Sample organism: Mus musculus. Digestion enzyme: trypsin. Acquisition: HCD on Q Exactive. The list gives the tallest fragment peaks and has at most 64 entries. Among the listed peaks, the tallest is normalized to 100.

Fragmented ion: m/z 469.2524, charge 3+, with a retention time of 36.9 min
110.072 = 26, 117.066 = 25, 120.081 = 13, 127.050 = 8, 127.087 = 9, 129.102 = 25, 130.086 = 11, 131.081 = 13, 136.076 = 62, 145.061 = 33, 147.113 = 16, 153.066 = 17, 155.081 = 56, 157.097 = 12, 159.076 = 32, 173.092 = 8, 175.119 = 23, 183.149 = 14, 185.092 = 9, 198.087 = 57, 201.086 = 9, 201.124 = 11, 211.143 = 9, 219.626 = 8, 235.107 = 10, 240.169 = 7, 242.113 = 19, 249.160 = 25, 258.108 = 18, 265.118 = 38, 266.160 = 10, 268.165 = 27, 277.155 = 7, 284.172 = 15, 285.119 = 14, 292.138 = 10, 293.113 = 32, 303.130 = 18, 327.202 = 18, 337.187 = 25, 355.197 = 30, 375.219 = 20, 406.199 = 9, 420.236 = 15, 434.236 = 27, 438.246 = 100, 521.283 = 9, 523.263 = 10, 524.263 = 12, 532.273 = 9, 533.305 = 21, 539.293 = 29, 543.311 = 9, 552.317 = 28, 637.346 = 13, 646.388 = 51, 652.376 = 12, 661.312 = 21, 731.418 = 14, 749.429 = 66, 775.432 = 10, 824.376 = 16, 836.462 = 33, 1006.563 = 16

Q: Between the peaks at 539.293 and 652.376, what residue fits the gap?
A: Measured gap 113.083 versus residue mass 113.084: a match to leucine or isoleucine (L/I).

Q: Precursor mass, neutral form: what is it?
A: Taking the proton mass 1.00728 off the m/z and then multiplying by 3 gives 1404.735 Da.

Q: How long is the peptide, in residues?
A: Residue count: 15.

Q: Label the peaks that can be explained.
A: y1 +K = 147.113, y2 +H = 284.172, y4 +PG = 438.246, y4²⁺ = 219.626, y5 +T = 539.293, y6 +L = 652.376, y7 +P = 749.429, y7²⁺ = 375.219, y8 +S = 836.462, y10 +GL = 1006.563, y11²⁺ +P = 552.317, b2 +GS = 145.061, b4 +AS = 303.130, y1-H2O = 129.102, y1-NH3 = 130.086, y2-H2O = 266.160, y4-H2O = 420.236, y5-H2O = 521.283, y7-H2O = 731.418, y11-H2O²⁺ = 543.311, b2-H2O = 127.050, b3-H2O = 198.087, b4-H2O = 285.119, a2 = 117.066, int PG-CO = 127.087, int SA-CO = 131.081, int PG = 155.081, int SP-CO = 157.097, int SA = 159.076, int PL-CO = 183.149, int SP = 185.092, int LS = 201.124, int PL = 211.143, int SPG = 242.113, int PGL = 268.165, int PGH = 292.138, int SPGL = 355.197, immonium H = 110.072

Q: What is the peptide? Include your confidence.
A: GSASPGLSPLTPGHK
Reliability: almost certain, 99%